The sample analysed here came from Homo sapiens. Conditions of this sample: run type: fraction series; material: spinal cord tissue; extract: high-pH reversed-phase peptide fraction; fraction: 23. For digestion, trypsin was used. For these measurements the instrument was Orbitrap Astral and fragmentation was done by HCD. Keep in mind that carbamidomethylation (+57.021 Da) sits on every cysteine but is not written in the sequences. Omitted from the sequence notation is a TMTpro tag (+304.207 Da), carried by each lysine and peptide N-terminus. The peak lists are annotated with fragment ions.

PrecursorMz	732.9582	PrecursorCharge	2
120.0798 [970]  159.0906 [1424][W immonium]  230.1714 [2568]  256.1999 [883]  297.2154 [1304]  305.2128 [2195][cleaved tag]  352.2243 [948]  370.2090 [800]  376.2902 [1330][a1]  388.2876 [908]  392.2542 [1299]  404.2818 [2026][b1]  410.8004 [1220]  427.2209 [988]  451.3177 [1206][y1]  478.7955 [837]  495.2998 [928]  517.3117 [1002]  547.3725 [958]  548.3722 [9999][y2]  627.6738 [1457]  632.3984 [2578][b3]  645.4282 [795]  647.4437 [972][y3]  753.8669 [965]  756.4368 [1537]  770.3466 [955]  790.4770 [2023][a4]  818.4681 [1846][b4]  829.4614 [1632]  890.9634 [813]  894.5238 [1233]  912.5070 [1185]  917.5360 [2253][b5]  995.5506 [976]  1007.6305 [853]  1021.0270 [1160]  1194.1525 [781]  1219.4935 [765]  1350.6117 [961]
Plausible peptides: {"VLDWVPK": 0.99}
Calculated mass: 1463.8997 Da; Cleavages seen: 5 of 6; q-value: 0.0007; Source protein: Neuron navigator 1 (NAV1, Q8NEY1); Precursor neutral mass: 1463.902 Da